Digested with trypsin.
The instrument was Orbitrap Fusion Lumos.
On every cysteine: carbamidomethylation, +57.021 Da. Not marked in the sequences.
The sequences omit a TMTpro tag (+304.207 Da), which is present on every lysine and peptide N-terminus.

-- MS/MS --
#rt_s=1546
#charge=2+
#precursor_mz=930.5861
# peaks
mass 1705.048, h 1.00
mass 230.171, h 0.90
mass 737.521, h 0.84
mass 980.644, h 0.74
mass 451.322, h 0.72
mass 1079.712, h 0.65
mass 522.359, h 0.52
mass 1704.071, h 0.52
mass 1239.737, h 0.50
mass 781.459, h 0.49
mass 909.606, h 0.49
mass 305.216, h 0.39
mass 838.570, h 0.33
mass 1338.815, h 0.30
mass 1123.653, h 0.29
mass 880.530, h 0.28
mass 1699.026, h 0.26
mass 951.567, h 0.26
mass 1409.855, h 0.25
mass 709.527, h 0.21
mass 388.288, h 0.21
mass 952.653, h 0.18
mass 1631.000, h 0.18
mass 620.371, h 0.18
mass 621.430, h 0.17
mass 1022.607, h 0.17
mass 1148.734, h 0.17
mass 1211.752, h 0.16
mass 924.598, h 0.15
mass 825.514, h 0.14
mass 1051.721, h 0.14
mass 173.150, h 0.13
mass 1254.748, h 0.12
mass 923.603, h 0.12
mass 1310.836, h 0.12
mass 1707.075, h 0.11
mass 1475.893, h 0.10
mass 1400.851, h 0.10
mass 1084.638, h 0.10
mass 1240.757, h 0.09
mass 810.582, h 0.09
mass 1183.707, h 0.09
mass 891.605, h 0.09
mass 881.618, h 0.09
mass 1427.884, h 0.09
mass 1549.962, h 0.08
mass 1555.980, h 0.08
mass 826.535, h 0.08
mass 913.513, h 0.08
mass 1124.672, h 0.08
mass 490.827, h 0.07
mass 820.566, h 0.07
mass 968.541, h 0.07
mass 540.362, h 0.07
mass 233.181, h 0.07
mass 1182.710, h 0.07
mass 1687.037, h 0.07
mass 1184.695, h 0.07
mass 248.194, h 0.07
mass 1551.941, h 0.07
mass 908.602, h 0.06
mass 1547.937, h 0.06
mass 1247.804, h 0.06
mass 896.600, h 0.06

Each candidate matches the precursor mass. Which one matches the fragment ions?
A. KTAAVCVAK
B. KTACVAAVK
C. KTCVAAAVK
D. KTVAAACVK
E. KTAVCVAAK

Answer: A
Matched b and y ion counts: 19 for A, 11 for B, 9 for C, 9 for D and 10 for E.

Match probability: 99%
Annotation: 737.52 b1 | 980.64 b4 | 451.32 y1 | 1079.71 b5 | 522.36 y2 | 1239.74 b6 | 781.46 y4 | 909.61 b3 | 305.22 whole tag | 838.57 b2 | 1338.82 b7 | 1123.65 y8 | 880.53 y5 | 951.57 y6 | 1409.86 b8 | 709.53 a1 | 952.65 a4 | 620.37 b6++ | 621.43 y3 | 1022.61 y7 | 1211.75 a6 | 1051.72 a5 | 810.58 a2 | 891.61 b3-H2O | 881.62 a3 | 490.83 b4++ | 820.57 b2-H2O | 540.36 b5++